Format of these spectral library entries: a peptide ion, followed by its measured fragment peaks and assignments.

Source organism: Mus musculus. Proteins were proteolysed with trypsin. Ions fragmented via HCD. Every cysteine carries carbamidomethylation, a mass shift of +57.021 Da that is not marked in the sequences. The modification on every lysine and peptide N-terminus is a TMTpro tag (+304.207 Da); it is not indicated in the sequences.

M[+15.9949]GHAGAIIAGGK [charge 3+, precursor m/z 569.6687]
110.072	4	immonium H
157.134	2	?
167.093	1	?
181.620	1	?
199.181	2	?
200.103	2	int AGA
230.171	4	?
233.181	2	?
277.673	7	?
285.193	1	?
291.671	8	?
305.215	4	tag ion
309.171	1	?
309.672	33	?
313.190	2	int AGAI
323.670	33	b3²⁺
327.189	5	?
342.188	1	?
345.191	7	?
355.700	25	?
359.188	22	b4²⁺
373.702	1	?
377.221	6	?
377.707	2	?
378.694	2	b5-H2O²⁺
387.198	2	?
387.699	86	b5²⁺
388.253	1	?
388.289	2	?
391.219	28	?
400.215	1	?
409.220	24	?
414.213	3	b6-H2O²⁺
422.717	2	?
423.218	100	b6²⁺
433.763	7	?
445.275	4	b2-CH4SO
447.761	5	?
451.321	7	y1
452.251	3	b1
456.757	1	?
465.763	19	?
479.760	18	b7²⁺
508.343	11	y2
509.273	5	b2
522.305	2	?
536.303	2	b8²⁺
536.972	5	?
542.976	2	?
554.339	2	?
564.362	1	?
565.365	43	y3
582.334	4	b3-CH4SO
618.337	1	a3
635.399	1	?
636.402	51	y4
646.332	5	b3
653.371	1	b4-CH4SO
710.393	2	b5-CH4SO
717.370	2	b4
724.886	1	?
749.486	22	y5
753.435	2	?
774.391	2	b5
781.430	5	b6-CH4SO
817.434	2	a6
845.429	6	b6
862.571	4	y6
894.514	2	b7-CH4SO
933.608	1	y7
958.512	2	b7
990.629	2	y8
Match probability: 0.99

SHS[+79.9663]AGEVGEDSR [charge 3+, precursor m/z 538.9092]
110.072	16	immonium H
148.800	2	?
148.805	4	?
148.810	3	?
158.093	5	y1-NH3
175.119	8	y1
179.093	2	?
181.616	2	?
187.072	4	int GE
198.088	3	?
207.088	2	?
225.099	2	?
242.154	4	?
245.125	6	y2-NH3
251.159	28	?
256.152	3	b2-H2O²⁺
262.152	100	y2
265.157	17	b2²⁺
285.671	3	?
286.141	2	int GEV
290.663	2	?
299.668	50	b3-H3PO4²⁺
302.099	3	int GED
305.215	3	tag ion
308.673	4	?
312.184	3	?
321.189	64	?
327.131	2	?
335.186	34	b4-H3PO4²⁺
348.656	17	b3²⁺
349.700	3	?
360.152	3	y3-NH3
363.697	34	b5-H3PO4²⁺
364.252	4	a1
372.703	3	?
374.237	3	?
377.179	8	y3
384.175	3	b4²⁺
391.264	2	?
392.248	27	b1
401.168	2	int VGED
405.216	2	?
412.686	13	b5²⁺
414.221	32	?
419.214	3	?
423.227	2	?
428.219	75	b6-H3PO4²⁺
437.224	4	?
454.750	4	?
463.210	8	?
463.756	9	?
468.748	2	?
473.609	2	?
477.207	14	b6²⁺
477.753	12	b7-H3PO4²⁺
489.776	3	?
489.817	2	?
500.247	9	?
501.312	5	a2
506.222	3	y4
506.250	42	precursor-H3PO4³⁺
506.765	2	?
511.296	3	b2-H2O
528.207	2	?
529.307	11	b2
545.233	2	y5-H2O
546.217	3	y5-NH3
563.244	64	y5
570.786	4	b9-H3PO4²⁺
598.328	3	b3-H3PO4
606.767	2	?
619.294	3	?
628.299	13	b10-H3PO4²⁺
645.286	2	y6-NH3
662.312	44	y6
669.366	3	b4-H3PO4
669.793	2	?
672.299	3	?
678.303	2	?
678.802	3	?
680.308	3	?
680.810	4	?
681.312	4	?
684.388	2	?
726.388	4	b5-H3PO4
773.344	4	y7-H2O
791.355	15	y7
827.435	2	?
830.366	4	y8-H2O
831.356	2	y8-NH3
848.376	44	y8
855.430	9	b6-H3PO4
858.361	2	?
864.350	3	?
919.414	14	y9
970.424	2	?
988.435	16	y10-H3PO4
1006.446	2	?
1016.431	4	?
1125.494	4	y11-H3PO4
Match probability: 0.95